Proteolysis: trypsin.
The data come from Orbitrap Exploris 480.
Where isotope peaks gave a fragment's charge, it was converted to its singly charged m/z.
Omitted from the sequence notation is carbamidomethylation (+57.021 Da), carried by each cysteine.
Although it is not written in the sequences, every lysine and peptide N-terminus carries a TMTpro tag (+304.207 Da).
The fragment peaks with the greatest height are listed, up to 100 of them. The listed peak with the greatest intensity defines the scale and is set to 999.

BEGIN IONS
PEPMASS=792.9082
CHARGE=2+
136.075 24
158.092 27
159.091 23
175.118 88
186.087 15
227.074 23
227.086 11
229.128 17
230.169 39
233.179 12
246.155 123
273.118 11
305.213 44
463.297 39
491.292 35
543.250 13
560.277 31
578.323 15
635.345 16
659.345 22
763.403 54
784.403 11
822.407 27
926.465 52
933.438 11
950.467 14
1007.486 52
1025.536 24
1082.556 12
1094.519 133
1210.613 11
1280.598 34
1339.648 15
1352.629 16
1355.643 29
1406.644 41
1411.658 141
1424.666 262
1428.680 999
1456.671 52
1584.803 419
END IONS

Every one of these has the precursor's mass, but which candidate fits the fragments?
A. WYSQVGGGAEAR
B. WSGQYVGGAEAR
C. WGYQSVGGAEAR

WSGQYVGGAEAR, candidate B.

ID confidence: 99%
Explained peaks: y1 (175.118), y2 (246.155), y6 (560.277), y7 (659.345), y8 (822.407), y9 (950.467), y10 (1007.486), y11 (1094.519), b1 (491.292), b2 (578.323), b3 (635.345), b4 (763.403), b5 (926.465), b6 (1025.536), b7 (1082.556), b9 (1210.613), b10 (1339.648), y1-NH3 (158.092), y2-NH3 (229.128), y6-NH3 (543.250), y9-NH3 (933.438), a1 (463.297), prec (1584.803), internal-GGA (186.087), internal-SGQ (273.118), immonium Y (136.075), immonium W (159.091), cleaved tag (305.213)